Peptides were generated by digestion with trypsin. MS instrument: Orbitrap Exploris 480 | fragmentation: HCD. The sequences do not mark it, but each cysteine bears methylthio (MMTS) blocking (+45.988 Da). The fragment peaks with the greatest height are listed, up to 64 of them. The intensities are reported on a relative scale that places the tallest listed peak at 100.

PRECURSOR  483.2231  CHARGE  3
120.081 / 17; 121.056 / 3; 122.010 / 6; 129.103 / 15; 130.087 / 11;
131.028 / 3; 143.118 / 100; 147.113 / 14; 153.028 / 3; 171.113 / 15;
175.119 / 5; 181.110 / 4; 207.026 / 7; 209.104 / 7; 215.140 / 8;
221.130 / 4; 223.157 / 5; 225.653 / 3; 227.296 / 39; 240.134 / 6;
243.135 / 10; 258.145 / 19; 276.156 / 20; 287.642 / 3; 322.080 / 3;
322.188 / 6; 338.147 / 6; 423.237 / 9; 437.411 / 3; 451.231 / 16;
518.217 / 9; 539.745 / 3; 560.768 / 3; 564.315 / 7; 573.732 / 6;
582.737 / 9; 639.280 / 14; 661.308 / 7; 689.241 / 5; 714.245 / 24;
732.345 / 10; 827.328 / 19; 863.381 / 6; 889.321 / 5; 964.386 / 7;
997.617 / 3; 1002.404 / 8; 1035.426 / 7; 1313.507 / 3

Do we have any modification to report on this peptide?
No modifications to list.

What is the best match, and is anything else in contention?
GILEAHLSSCDEK (secure)

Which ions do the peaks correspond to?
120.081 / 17 [n/a]; 121.056 / 3 [n/a]; 122.010 / 6 [n/a]; 129.103 / 15 [y1-H2O]; 130.087 / 11 [y1-NH3];
131.028 / 3 [n/a]; 143.118 / 100 [a2]; 147.113 / 14 [y1]; 153.028 / 3 [n/a]; 171.113 / 15 [b2];
175.119 / 5 [n/a]; 181.110 / 4 [internal AH-CO]; 207.026 / 7 [n/a]; 209.104 / 7 [internal AH]; 215.140 / 8 [internal LE-CO];
221.130 / 4 [n/a]; 223.157 / 5 [n/a]; 225.653 / 3 [n/a]; 227.296 / 39 [n/a]; 240.134 / 6 [n/a];
243.135 / 10 [internal LE]; 258.145 / 19 [y2-H2O]; 276.156 / 20 [y2]; 287.642 / 3 [n/a]; 322.080 / 3 [n/a];
322.188 / 6 [internal AHL]; 338.147 / 6 [internal EAH]; 423.237 / 9 [n/a]; 437.411 / 3 [n/a]; 451.231 / 16 [internal LEAH];
518.217 / 9 [y9(2+)]; 539.745 / 3 [n/a]; 560.768 / 3 [n/a]; 564.315 / 7 [n/a]; 573.732 / 6 [y10-H2O(2+)];
582.737 / 9 [y10(2+)]; 639.280 / 14 [y11(2+)]; 661.308 / 7 [n/a]; 689.241 / 5 [n/a]; 714.245 / 24 [y6];
732.345 / 10 [n/a]; 827.328 / 19 [y7]; 863.381 / 6 [n/a]; 889.321 / 5 [n/a]; 964.386 / 7 [y8];
997.617 / 3 [n/a]; 1002.404 / 8 [n/a]; 1035.426 / 7 [y9]; 1313.507 / 3 [n/a]

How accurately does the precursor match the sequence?
m/z (calc) = 483.2234; error = -0.6 ppm.

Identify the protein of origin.
Acetyl-CoA carboxylase 1 (ACC1, Q38970), residues 862 to 874 (other genes whose proteins hold it: 7).

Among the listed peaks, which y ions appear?
y1, y2, y6, y7, y8, y9, y10 and y11.

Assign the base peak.
For m/z 143.118, the assignment is a2: the first 2 residues (GI), charge 1+, minus CO.